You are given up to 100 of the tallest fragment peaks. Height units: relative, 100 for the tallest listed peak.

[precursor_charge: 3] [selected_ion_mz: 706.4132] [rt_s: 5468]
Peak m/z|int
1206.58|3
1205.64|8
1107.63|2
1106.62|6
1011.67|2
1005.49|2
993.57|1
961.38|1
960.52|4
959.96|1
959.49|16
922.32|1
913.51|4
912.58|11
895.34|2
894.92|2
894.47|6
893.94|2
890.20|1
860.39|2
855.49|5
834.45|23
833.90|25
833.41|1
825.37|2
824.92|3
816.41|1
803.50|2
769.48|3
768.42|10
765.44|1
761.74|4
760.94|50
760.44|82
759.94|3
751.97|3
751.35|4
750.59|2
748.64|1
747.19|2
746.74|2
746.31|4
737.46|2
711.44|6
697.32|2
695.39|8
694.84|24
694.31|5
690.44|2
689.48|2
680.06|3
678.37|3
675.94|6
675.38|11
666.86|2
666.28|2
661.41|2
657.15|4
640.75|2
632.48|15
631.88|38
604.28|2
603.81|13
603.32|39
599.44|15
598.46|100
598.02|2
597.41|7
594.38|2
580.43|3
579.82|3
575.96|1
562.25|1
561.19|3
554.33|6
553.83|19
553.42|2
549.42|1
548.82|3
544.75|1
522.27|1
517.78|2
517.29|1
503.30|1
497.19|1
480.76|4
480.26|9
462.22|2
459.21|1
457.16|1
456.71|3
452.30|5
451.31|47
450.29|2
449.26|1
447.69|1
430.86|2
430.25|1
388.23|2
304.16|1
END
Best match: (+304.21)-QLGAEGVFVGSGIFK(+304.21) (99%)
Modified residues: a TMTpro tag on the N-terminus and a TMTpro tag on K15
Monoisotopic mass: 2116.2178 Da
Precursor error: -0.0 ppm
Matched intensity: 61%
Cleavages seen: 8 of 14
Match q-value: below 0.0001
From protein: Pyridoxal 5'-phosphate synthase subunit PdxS (pdxS, A0ABY3WQT4)
Protein's organism: Streptomyces formicae
Stretches of unproven order: Q1-V7
Labelled peaks:
- 451.31: y1
- 452.30: y1+i
- 480.26: b7^2
- 553.83: b8^2
- 579.82: y8^2
- 598.46: y2
- 599.44: y2+i
- 603.81: b9^2
- 631.88: b10^2
- 675.38: b11^2
- 694.84: b12-H2O^2
- 711.44: y3
- 760.44: b13^2
- 768.42: y4
- 769.48: y4+i
- 833.90: b14^2
- 855.49: y5
- 912.58: y6
- 913.51: y6+i
- 959.49: b7
- 1106.62: b8
- 1107.63: b8+i
- 1205.64: b9
- 1206.58: b9+i

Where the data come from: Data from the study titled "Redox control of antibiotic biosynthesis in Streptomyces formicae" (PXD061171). Species: Streptomyces formicae. Sample details: material: whole-cell biomass; medium: SFM agar; time: 5 days growth. Protein cleavage by trypsin. Instrument = Orbitrap Eclipse; fragmentation = CID. Low-resolution MS/MS; allow 0.5 m/z on fragment masses.